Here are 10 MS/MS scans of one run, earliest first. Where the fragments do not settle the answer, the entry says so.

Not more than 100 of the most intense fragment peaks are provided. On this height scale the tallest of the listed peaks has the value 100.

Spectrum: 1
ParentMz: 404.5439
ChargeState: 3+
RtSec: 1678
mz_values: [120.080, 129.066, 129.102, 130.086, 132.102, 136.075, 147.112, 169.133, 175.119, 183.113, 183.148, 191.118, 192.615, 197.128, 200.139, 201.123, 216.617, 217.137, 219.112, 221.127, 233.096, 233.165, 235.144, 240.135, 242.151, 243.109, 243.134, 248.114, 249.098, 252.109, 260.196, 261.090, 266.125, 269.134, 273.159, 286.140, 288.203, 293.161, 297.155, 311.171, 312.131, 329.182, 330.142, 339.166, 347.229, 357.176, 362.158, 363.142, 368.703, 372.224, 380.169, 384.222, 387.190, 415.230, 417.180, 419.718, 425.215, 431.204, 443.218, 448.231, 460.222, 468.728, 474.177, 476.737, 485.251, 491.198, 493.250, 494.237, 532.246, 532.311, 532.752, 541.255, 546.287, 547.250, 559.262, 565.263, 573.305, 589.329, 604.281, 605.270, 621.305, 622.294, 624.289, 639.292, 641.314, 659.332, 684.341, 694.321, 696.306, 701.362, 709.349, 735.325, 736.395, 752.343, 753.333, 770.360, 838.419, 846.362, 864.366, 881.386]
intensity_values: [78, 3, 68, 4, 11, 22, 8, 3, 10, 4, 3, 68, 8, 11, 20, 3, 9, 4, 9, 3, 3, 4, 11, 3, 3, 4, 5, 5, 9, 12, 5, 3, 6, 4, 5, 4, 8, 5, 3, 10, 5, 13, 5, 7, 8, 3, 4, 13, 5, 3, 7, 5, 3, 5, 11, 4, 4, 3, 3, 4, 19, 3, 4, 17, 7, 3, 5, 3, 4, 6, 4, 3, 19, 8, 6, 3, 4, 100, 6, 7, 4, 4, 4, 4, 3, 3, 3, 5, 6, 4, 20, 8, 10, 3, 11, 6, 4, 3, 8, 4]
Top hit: AKEMLQHNQL
Posterior probability: 0.90
Theoretical neutral mass: 1210.6128 Da; Share of listed intensity explained: 14%; Cleavages seen: 8 of 9; Cleavage: one end was not made by the enzyme
Identified fragments:
- y1+, 132.102
- b2-NH3+, 183.113
- b2+, 200.139
- y2-H2O+, 242.151
- y2-NH3+, 243.134
- b3-H2O+, 311.171
- b3+, 329.182
- y3-NH3+, 357.176
- b7++, 419.718
- b4+, 460.222
- b8++, 476.737
- y4-H2O+, 493.250
- y4-NH3+, 494.237
- b5+, 573.305
- y5-NH3+, 622.294
- b6-NH3+, 684.341
- b6+, 701.362
- b7+, 838.419

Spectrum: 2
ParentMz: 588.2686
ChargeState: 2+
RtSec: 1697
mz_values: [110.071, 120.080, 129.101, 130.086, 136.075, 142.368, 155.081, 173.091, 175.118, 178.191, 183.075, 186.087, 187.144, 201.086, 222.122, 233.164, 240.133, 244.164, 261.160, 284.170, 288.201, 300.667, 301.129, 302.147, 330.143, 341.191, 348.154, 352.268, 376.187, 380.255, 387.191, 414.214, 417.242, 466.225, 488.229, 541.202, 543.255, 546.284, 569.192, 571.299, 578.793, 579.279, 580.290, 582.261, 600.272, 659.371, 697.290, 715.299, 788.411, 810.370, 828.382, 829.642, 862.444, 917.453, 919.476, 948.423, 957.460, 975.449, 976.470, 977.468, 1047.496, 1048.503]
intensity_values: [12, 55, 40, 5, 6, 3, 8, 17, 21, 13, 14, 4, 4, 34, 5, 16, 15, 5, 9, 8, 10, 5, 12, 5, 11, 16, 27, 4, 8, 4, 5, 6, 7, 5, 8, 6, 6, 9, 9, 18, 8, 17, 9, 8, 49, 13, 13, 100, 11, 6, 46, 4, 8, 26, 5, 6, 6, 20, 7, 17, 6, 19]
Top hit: EAFLN[Deamidated]GSDGHK
Posterior probability: 0.99
Theoretical neutral mass: 1174.5255 Da; Share of listed intensity explained: 60%; Cleavages seen: 7 of 10
Identified fragments:
- imm H, 110.071
- imm F, 120.080
- y1-H2O+, 129.101
- y1-NH3+, 130.086
- a2+, 173.091
- b2-H2O+, 183.075
- b2+, 201.086
- internal-FL-CO, 233.164
- internal-FL, 261.160
- y2+, 284.170
- b3-H2O+, 330.143
- y3+, 341.191
- b3+, 348.154
- internal-FLN[Deamidated], 376.187
- y9++, 488.229
- y5+, 543.255
- y6-H2O+, 582.261
- y6+, 600.272
- y7-H2O+, 697.290
- y7+, 715.299
- y8-H2O+, 810.370
- y8+, 828.382
- y9+, 975.449

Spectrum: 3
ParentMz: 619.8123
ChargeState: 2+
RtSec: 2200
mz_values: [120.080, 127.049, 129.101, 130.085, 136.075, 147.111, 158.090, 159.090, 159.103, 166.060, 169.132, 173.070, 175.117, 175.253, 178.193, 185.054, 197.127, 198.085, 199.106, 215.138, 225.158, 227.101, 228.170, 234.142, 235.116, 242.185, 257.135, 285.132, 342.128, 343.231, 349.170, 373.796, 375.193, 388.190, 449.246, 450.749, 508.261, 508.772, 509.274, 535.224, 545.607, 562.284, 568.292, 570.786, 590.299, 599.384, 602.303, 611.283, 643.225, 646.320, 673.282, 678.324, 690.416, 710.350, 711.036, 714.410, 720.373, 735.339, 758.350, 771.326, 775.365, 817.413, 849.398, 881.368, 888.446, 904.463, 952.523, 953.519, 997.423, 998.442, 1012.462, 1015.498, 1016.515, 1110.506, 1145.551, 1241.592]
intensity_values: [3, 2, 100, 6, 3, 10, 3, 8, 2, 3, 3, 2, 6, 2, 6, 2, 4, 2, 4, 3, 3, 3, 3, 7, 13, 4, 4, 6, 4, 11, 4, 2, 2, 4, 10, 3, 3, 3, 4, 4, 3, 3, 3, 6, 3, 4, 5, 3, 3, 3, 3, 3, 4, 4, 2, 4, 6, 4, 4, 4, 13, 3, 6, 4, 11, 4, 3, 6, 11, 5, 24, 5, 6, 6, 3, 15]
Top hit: KLFDSIC[Carbamidomethyl]NNK
Posterior probability: 0.85
Theoretical neutral mass: 1237.6125 Da; Share of listed intensity explained: 33%; Cleavages seen: 6 of 9; Cleavage: one end was not made by the enzyme
Identified fragments:
- imm F, 120.080
- y1-H2O+, 129.101
- y1-NH3+, 130.085
- y1+, 147.111
- b2-NH3+, 225.158
- b2+, 242.185
- y3+, 375.193
- y4+, 535.224
- parent-NH3++, 611.283
- y6+, 735.339
- y8+, 997.423
- y9+, 1110.506

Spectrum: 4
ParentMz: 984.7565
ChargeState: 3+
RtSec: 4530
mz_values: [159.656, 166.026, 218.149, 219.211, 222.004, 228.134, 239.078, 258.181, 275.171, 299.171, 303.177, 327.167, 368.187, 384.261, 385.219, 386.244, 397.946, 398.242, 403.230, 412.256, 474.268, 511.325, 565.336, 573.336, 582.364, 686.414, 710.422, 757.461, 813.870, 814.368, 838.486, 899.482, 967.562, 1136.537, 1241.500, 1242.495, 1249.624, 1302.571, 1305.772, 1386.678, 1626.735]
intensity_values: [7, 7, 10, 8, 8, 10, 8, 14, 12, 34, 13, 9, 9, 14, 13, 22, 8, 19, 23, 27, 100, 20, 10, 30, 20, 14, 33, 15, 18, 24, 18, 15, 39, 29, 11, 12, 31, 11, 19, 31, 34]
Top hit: LYC[Carbamidomethyl]NGDGEWMVPVGAC[Carbamidomethyl]TC[Carbamidomethyl]ATGHEPAAK via the M+1 peak
Posterior probability: 0.60
Identified fragments:
- y2+, 218.149
- y4+, 386.244
- y16++, 813.870
- y16++ isotope, 814.368
- y12+, 1302.571
- y16+, 1626.735

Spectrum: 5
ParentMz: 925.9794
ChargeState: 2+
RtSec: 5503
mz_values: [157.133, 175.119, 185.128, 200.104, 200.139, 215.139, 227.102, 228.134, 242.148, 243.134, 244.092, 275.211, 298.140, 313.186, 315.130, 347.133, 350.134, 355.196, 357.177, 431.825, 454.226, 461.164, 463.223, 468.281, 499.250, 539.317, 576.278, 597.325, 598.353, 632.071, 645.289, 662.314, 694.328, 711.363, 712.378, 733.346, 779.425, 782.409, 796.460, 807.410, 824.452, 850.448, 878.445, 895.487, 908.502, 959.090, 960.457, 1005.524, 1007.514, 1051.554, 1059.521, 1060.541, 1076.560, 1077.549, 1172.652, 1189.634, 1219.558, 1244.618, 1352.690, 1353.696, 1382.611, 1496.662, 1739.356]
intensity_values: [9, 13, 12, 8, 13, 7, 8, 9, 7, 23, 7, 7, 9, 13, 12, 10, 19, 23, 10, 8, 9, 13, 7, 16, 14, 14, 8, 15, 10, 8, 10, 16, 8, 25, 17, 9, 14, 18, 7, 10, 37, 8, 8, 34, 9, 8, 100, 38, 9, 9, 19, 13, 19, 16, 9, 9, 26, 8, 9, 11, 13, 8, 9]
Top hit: LAQGEYIAPEKIENIY
Posterior probability: 0.90
Theoretical neutral mass: 1849.9462 Da; Share of listed intensity explained: 17%; Cleavages seen: 7 of 15; Cleavage: one end was not made by the enzyme
Identified fragments:
- a2+, 157.133
- b2+, 185.128
- b3+, 313.186
- b5+, 499.250
- b6-NH3+, 645.289
- b6+, 662.314
- y6+, 779.425
- y8+, 1005.524
- y9+, 1076.560
- y10+, 1189.634

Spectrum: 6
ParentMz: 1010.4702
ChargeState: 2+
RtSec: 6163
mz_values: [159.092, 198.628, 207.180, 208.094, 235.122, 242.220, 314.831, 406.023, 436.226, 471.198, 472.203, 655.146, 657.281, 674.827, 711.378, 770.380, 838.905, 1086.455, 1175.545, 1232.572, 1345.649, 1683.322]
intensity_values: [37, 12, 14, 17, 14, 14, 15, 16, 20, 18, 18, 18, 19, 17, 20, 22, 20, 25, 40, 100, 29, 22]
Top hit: GTWGSWIGPDHDKFSAMK
Posterior probability: 0.90
Theoretical neutral mass: 2018.9309 Da; Share of listed intensity explained: 54%; Cleavages seen: 5 of 17; Cleavage: one end was not made by the enzyme
Identified fragments:
- imm W, 159.092
- y4+, 436.226
- b5-H2O+, 471.198
- b6-H2O+, 657.281
- y6+, 711.378
- y10+, 1175.545
- y11+, 1232.572
- y12+, 1345.649

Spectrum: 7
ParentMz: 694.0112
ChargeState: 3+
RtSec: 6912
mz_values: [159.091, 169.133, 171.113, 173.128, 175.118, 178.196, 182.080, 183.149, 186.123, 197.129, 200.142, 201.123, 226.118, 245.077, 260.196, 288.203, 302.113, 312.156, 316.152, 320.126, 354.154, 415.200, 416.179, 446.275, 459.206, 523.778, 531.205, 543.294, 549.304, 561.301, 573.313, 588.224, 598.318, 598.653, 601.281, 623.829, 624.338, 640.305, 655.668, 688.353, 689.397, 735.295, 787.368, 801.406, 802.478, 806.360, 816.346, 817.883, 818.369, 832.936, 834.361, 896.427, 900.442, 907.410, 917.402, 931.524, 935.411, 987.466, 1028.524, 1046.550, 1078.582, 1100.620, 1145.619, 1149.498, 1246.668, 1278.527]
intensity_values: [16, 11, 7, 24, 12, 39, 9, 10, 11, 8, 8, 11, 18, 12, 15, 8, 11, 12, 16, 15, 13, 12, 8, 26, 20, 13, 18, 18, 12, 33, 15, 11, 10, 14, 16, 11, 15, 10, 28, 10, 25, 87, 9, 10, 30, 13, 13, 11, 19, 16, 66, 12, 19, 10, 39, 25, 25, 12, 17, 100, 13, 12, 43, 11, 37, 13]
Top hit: TVQ[Ammonia-loss]QHAGETDPVTTMRAVR
Posterior probability: 0.30
Runners-up: TVQQ[Ammonia-loss]HAGETDPVTTMRAVR 0.05
These differ only in where the modification sits.
Identified fragments under the best match:
- a2+, 173.128
- y1+, 175.118
- b2+, 201.123
- b3+, 312.156
- b9-H2O++, 459.206
- y10++, 573.313
- y11++, 623.829
- y12++, 688.353
- b8+, 834.361
- b9-H2O+, 917.402
- b9+, 935.411
- y10+, 1145.619
- y11+, 1246.668

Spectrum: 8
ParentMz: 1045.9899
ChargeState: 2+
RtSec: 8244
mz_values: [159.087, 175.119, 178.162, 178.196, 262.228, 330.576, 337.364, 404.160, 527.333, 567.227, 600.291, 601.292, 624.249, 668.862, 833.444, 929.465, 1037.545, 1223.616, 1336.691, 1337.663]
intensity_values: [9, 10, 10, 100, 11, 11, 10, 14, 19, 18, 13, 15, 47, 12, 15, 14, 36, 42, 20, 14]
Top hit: C[Pyro-carbamidomethyl]IFYGMIADGTHTNPAALR
Posterior probability: 0.40
Identified fragments:
- y1+, 175.119
- b3+, 404.160
- y5+, 527.333
- b4+, 567.227
- b5+, 624.249
- y13++, 668.862
- y10+, 1037.545
- y12+, 1223.616
- y13+, 1336.691

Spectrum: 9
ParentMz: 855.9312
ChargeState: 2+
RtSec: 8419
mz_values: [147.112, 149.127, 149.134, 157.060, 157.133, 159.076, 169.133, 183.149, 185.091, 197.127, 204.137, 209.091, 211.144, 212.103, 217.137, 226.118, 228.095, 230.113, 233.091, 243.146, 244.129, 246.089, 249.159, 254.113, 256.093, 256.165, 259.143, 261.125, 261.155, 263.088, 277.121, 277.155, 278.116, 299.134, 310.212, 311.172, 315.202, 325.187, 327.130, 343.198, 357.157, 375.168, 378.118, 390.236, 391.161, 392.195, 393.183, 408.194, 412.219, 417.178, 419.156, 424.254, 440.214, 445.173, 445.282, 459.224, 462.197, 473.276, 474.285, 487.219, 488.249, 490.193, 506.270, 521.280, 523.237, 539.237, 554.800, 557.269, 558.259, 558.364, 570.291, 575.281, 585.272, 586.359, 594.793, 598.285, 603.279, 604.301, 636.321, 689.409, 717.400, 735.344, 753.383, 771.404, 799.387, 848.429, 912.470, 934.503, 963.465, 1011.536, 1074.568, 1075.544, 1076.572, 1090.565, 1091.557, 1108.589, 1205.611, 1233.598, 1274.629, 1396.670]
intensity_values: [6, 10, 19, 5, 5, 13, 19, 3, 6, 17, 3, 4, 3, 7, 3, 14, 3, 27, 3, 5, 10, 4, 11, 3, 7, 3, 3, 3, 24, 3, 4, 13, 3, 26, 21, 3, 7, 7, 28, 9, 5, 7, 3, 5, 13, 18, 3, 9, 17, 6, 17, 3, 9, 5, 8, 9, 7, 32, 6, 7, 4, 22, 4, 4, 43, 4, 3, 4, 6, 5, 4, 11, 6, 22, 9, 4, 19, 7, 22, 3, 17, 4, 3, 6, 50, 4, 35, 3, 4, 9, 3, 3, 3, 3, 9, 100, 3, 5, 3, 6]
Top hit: SAAIYN[Ammonia-loss]PVIYIMMNK
Posterior probability: 0.75
Identified fragments:
- y1+, 147.112
- b2+, 159.076
- internal-PV-CO, 169.133
- internal-PV, 197.127
- b3-H2O+, 212.103
- b3+, 230.113
- y2-H2O+, 243.146
- y2-NH3+, 244.129
- internal-MN, 246.089
- internal-IY-CO, 249.159
- internal-AAI, 256.165
- y2+, 261.155
- internal-MM, 263.088
- internal-IY, 277.155
- internal-PVI, 310.212
- a4+, 315.202
- b4-H2O+, 325.187
- b4+, 343.198
- y3-NH3+, 375.168
- internal-IYI, 390.236
- y3+, 392.195
- internal-YIM, 408.194
- internal-PVIY, 473.276
- b5-H2O+, 488.249
- internal-IYIM, 521.280
- y4+, 523.237
- internal-YIMM, 539.237
- y9++, 554.800
- a6+, 575.281
- b6-H2O+, 585.272
- internal-PVIYI, 586.359
- y10-NH3++, 594.793
- b6+, 603.279
- y5+, 636.321
- internal-PVIYIM, 717.400
- a8+, 771.404
- b8+, 799.387
- b9+, 912.470
- y8+, 1011.536
- b10+, 1075.544
- y9-NH3+, 1091.557
- y9+, 1108.589
- y10+, 1205.611

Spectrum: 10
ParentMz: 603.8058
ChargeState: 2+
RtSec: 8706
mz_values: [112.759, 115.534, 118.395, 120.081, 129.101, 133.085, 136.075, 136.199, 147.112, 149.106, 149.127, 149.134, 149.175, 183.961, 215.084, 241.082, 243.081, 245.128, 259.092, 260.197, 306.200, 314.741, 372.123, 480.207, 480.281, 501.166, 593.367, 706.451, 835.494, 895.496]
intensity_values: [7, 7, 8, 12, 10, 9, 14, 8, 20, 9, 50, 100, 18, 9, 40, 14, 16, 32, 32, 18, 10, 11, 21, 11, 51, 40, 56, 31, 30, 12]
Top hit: C[Pyro-carbamidomethyl]VEEILGYLK
Posterior probability: 0.75
Identified fragments:
- y1-H2O+, 129.101
- imm Y, 136.075
- y1+, 147.112
- a2+, 215.084
- internal-EE-H2O, 241.082
- b2+, 243.081
- internal-EE, 259.092
- y2+, 260.197
- b3+, 372.123
- y4+, 480.281
- b4+, 501.166
- y5+, 593.367
- y6+, 706.451
- y7+, 835.494

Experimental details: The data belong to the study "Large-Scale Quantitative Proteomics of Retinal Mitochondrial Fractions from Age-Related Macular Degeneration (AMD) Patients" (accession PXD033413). Species sampled: Homo sapiens. Recorded for this sample: material: retinal pigment epithelium, organelle-enriched fraction; clinical group: early AMD (Minnesota Grading System stage 2). Digestion was done with trypsin. Instrument used: Orbitrap Fusion Lumos.